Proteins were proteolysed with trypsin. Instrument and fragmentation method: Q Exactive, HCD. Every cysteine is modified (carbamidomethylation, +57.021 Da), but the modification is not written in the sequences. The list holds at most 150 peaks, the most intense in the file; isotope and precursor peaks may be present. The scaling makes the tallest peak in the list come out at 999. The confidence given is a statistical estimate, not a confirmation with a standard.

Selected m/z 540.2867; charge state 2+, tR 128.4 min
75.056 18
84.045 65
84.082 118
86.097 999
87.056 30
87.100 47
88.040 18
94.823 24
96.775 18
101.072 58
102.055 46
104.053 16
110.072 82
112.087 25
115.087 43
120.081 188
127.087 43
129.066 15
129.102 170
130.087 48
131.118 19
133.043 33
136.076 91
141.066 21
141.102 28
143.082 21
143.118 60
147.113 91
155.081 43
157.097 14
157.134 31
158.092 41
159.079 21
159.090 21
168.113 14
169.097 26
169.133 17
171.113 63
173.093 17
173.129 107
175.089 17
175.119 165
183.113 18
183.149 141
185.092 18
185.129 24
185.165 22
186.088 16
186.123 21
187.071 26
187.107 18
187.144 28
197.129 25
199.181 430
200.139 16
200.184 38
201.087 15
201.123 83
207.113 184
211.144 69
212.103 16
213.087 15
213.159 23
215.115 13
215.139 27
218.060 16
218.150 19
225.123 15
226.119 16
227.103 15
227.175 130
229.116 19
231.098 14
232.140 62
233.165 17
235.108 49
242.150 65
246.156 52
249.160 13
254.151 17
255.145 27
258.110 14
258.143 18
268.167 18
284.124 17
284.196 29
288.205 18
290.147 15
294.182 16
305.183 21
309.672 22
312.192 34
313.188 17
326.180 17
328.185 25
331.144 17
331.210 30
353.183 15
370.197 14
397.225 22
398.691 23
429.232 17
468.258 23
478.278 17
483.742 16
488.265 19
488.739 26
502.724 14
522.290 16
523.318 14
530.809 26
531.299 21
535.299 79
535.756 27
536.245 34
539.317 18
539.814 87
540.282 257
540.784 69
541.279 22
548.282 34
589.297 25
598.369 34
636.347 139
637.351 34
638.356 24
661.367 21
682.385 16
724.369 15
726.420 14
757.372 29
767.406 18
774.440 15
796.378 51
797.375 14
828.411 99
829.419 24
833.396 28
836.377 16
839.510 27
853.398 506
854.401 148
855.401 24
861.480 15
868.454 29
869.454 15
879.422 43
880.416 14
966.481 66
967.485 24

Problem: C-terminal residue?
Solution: Arginine, symbol R.

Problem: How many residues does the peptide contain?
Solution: Peptide length = 10 residues.

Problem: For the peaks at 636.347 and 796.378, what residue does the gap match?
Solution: The spacing of 160.031 matches cysteine (C) with carbamidomethylation, whose residue mass is 160.031.

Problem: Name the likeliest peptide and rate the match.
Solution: LLGCTGFVGR (99%)

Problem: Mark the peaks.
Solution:
imm L/I	86.097
imm L/I 13C	87.100
imm R-NH3	112.087
imm F	120.081
internal VG-CO	129.102
imm C(cam)	133.043
internal LG-CO	143.118
internal VG	157.097
y1-NH3	158.092
internal LG	171.113
y1	175.119
a2	199.181
a2 13C	200.184
y2-NH3	215.115
internal GC	218.060
b2	227.175
y2	232.140
b3	284.196
y6-H2O++	309.672
internal LGC	331.144
y3	331.210
y7++	398.691
y4	478.278
y9++	483.742
y5	535.299
y6	636.347
y6 13C	637.351
y6 13C2	638.356
y7	796.378
y7 13C	797.375
y8-NH3	836.377
y8	853.398
y8 13C	854.401
y8 13C2	855.401
y9	966.481
y9 13C	967.485

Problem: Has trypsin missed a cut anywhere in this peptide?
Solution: None present.